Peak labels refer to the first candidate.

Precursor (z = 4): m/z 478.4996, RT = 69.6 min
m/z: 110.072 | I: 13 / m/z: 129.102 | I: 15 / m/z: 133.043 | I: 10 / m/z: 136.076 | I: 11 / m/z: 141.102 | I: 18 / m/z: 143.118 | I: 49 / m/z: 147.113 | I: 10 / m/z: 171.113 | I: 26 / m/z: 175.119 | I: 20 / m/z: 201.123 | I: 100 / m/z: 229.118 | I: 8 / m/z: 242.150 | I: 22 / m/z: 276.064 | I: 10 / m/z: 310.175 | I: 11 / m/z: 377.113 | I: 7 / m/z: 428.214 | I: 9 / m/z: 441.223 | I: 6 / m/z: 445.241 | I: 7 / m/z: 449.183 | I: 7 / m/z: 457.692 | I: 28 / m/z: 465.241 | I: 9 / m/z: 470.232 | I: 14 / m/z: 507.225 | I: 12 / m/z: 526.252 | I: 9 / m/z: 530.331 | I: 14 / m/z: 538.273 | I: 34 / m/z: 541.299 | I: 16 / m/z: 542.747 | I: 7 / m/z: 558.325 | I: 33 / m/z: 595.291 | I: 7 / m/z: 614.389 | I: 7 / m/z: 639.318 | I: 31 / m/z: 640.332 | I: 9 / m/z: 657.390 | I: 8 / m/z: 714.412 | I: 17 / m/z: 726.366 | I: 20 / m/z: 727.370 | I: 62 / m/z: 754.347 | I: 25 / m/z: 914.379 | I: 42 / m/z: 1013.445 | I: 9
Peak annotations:
110.072: H immonium
133.043: C(cam) immonium
143.118: int. GL-CO
171.113: int. GL
175.119: y1+
242.150: int. GLA
276.064: int. C(cam)D
377.113: int. C(cam)DT
428.214: b4-NH3+
441.223: y3+
445.241: b4+
449.183: y7-NH3++
457.692: y7++
507.225: y8++
530.331: a5+
538.273: y4+
541.299: b5-NH3+
542.747: y9++
558.325: b5+
639.318: y5+
657.390: b6+
714.412: b7+
727.370: b14-NH3++
754.347: y6+
914.379: y7+
1013.445: y8+
Peptide: K(cam)TTGLVGLAVC(cam)DTPHER
Confidence in the match: 40%
Other contenders: (cam)-KTTGLVGLAVC(cam)DTPHER (confidence 25%)

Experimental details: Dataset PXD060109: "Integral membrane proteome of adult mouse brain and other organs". Sample species: Mus musculus. The sample: genotype: wild type; material: heart; extract: integral membrane fraction (carbonate-extracted); time: adult. Proteolysis was carried out with trypsin.